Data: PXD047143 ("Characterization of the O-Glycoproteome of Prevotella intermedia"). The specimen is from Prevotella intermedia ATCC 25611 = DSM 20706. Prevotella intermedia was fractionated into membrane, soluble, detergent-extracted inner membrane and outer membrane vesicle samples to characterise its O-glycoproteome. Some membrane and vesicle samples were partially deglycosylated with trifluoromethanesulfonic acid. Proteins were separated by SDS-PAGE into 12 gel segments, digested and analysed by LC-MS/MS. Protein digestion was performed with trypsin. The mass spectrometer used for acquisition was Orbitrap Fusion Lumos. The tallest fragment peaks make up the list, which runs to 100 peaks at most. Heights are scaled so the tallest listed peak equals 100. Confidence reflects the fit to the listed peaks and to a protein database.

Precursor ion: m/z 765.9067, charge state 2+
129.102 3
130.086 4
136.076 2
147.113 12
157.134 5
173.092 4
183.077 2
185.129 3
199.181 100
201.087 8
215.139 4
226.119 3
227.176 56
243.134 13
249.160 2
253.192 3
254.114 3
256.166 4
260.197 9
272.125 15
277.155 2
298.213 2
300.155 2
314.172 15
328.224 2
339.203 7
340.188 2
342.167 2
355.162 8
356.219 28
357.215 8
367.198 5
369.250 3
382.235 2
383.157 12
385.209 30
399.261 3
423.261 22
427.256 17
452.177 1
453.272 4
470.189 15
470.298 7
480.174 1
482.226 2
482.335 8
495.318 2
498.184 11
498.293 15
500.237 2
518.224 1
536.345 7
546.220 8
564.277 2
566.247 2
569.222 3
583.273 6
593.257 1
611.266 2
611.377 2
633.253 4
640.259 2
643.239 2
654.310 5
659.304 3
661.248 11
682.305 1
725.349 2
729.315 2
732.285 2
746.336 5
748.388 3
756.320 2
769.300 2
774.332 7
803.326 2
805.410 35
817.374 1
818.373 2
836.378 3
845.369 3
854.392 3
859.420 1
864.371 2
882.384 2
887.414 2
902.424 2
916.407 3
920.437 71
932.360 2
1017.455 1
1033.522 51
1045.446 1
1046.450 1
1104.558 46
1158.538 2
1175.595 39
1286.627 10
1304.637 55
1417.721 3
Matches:
1. IIEAAIDGN[-17.0265]DIYLK	0.35
2. IIEAALDGN[-17.0265]DIYLK	0.35
3. none of these	0.30
I/L variants: identical fragment masses.
Ion assignments for the first candidate:
| m/z | ion |
|---|---|
| 129.102 | y1-H2O |
| 130.086 | y1-NH3 |
| 136.076 | Imm-Y |
| 147.113 | y1 |
| 157.134 | internal AI-CO |
| 173.092 | internal EA-CO |
| 183.077 | internal EA-H2O |
| 185.129 | internal AI |
| 199.181 | a2 |
| 201.087 | internal EA |
| 215.139 | internal IE-CO |
| 227.176 | b2 |
| 243.134 | internal IE |
| 249.160 | internal IY-CO |
| 254.114 | internal EAA-H2O |
| 256.166 | internal AAI |
| 260.197 | y2 |
| 272.125 | internal EAA |
| 277.155 | internal IY |
| 300.155 | internal AID |
| 314.172 | internal IEA |
| 328.224 | a3 |
| 356.219 | b3 |
| 383.157 | internal IDGN[-17.0265] |
| 385.209 | internal IEAA |
| 399.261 | a4 |
| 423.261 | y3 |
| 427.256 | b4 |
| 470.298 | a5 |
| 498.293 | b5 |
| 536.345 | y4 |
| 611.377 | b6 |
| 748.388 | y6 |
| 805.410 | y7 |
| 902.424 | y8-H2O |
| 920.437 | y8 |
| 1033.522 | y9 |
| 1104.558 | y10 |
| 1175.595 | y11 |
| 1286.627 | y12-H2O |
| 1304.637 | y12 |
| 1417.721 | y13 |